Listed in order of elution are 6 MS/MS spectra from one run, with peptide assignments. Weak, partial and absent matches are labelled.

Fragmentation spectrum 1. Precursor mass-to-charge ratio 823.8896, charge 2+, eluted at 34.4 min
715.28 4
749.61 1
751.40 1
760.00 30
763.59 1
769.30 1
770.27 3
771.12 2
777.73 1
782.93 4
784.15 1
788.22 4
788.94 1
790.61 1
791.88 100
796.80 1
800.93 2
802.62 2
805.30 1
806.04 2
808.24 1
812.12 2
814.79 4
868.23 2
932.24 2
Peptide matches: {"(tmt)-LQEDTQYM(ox)AM(ox)R": "60%"}
Peak assignments:
| m/z | ion |
|---|---|
| 932.24 | y(7) |
| 715.28 | b(4) |
| 814.79 | precursor-H2O++ |

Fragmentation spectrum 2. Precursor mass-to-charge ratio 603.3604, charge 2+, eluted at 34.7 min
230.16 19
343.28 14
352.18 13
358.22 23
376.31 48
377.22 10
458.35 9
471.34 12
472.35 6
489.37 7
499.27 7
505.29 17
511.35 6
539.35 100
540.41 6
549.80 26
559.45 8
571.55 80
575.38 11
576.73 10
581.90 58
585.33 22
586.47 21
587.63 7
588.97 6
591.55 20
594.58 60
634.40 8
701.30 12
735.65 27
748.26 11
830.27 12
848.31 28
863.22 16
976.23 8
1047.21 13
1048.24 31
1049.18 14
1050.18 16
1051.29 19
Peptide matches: {"(tmt)-AGEETLK(tmt)": "55%", "(tmt)-LSAEAEK(tmt)": "10%"}
The evidence is split between these peptides.
Peak assignments for the first candidate:
| m/z | ion |
|---|---|
| 376.31 | y(1) |
| 489.37 | y(2) |
| 848.31 | y(5) |
| 830.27 | b(6) |
| 471.34 | y(2)-H2O |
| 701.30 | y(4)-H2O |
| 358.22 | b(2) or y(1)-H2O |
| 594.58 | precursor-H2O++ |
| 377.22 | y(1) isotope |

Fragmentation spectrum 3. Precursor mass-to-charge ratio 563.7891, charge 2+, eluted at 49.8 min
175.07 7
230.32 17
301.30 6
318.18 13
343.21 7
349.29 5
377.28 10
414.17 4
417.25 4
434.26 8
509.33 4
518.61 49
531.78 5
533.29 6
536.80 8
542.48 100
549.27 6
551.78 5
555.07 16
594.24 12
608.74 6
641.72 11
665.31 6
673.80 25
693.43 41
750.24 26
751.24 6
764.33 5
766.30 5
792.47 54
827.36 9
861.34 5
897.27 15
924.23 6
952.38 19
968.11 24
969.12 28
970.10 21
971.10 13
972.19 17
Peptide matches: {"(tmt)-FGC(cam)VVC(cam)R": "98%"}
Elemental formula: C45[13C]4H80N13[15N]O12S2; Precursor error: +0.9 ppm; Share of listed intensity explained: 36%; Organism: Homo sapiens
Peak assignments:
| m/z | ion |
|---|---|
| 175.07 | y(1) |
| 533.29 | y(4) |
| 693.43 | y(5) |
| 750.24 | y(6) |
| 377.28 | b(1) |
| 594.24 | b(3) |
| 792.47 | b(5) |
| 952.38 | b(6) |
| 318.18 | y(2)-NH3 |
| 349.29 | a(1) |
| 665.31 | a(4) |
| 434.26 | y(3) or b(2) |
| 555.07 | precursor-H2O++ |
| 751.24 | y(6) isotope |

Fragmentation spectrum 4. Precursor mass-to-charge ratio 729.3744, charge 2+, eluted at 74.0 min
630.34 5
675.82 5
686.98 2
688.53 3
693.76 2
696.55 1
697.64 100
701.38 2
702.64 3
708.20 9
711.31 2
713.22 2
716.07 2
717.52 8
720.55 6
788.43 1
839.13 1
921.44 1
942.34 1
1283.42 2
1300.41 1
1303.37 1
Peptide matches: {"(tmt)-TMM(ox)AQIFSQR": "35%", "(tmt)-TM(ox)MAQIFSQR": "25%"}
Same sequence; the site is what is uncertain.
Peak assignments for the first candidate:
| m/z | ion |
|---|---|
| 921.44 | b(6) |
| 720.55 | precursor-H2O++ |

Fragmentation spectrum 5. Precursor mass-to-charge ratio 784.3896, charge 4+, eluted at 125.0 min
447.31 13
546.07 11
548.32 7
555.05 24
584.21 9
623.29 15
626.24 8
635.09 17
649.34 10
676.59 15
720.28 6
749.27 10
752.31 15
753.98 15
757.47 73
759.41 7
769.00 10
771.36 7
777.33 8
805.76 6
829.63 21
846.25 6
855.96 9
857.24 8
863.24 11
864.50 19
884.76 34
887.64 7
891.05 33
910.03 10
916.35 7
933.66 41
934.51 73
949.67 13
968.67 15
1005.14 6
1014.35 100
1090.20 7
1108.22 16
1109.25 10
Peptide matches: {"(tmt)-HVVFTAETHNFPTGVC(cam)PFSGATTGTGGR": "99%"}
Elemental formula: C135[13C]4H209N38[15N]O42S; Precursor error: +1.6 ppm; Share of listed intensity explained: 54%; Organism: Homo sapiens
Peak assignments:
| m/z | ion |
|---|---|
| 447.31 | y(5) |
| 548.32 | y(6) |
| 649.34 | y(7) |
| 720.28 | y(8) |
| 777.33 | y(9) |
| 864.50 | y(10) |
| 555.05 | y(12)++ |
| 635.09 | y(13)++ |
| 855.96 | b(13)++ |
| 884.76 | b(14)++ |
| 623.29 | b(15)+++ |
| 1014.35 | b(16)++ |
| 676.59 | b(16)+++ |
| 829.63 | b(21)+++ |
| 863.24 | b(22)+++ |
| 949.67 | b(25)+++ |
| 968.67 | b(26)+++ |
| 759.41 | y(9)-H2O |
| 1005.14 | b(16)-H2O++ |
| 933.66 | y(19)-H2O++ or b(15)++ |

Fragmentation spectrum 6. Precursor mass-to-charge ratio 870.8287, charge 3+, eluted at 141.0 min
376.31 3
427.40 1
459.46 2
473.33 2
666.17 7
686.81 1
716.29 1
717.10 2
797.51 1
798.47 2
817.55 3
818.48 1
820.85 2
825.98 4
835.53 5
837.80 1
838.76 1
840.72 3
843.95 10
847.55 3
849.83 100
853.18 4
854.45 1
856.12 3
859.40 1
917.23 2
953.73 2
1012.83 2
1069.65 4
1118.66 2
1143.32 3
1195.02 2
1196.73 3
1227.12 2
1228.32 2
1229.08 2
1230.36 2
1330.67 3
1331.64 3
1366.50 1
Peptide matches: {"(tmt)-M(ox)NNVNVVYTPWSNLK(tmt)K(tmt)": "90%"}
Elemental formula: C110[13C]12H195N26[15N]3O31S; Precursor error: +1.3 ppm; Share of listed intensity explained: 8%; Organism: Homo sapiens
Peak assignments:
| m/z | ion |
|---|---|
| 376.31 | y(1) |
| 1330.67 | y(7) |
| 847.55 | y(10)++ |
| 825.98 | b(12)++ |
| 1331.64 | y(7) isotope |

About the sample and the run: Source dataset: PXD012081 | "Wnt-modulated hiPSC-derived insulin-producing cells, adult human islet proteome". This one is from Homo sapiens. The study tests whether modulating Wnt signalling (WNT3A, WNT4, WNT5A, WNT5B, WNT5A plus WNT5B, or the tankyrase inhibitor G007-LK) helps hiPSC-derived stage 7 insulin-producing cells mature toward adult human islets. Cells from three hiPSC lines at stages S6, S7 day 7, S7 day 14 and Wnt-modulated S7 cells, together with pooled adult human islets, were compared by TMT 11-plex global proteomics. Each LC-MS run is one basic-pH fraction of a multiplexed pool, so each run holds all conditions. Cells and islets lysed, FASP digestion, TMT 11-plex labelling, offline basic pH reversed-phase fractionation into 12 fractions; nanoLC (Accucore C18, 2.5 h gradient) on Orbitrap Fusion with multi-notch SPS-MS3 quantification. Recorded for this sample: run type: fraction series; material: hiPSC-derived pancreatic endocrine cells and adult pancreatic islets (mixed in TMT pool); extract: basic pH reversed-phase peptide fraction. The proteins had been digested by trypsin. Peptides were fragmented with CID and the spectra were recorded on Orbitrap Fusion. Fragment masses are of low resolution, good to about 0.5 m/z.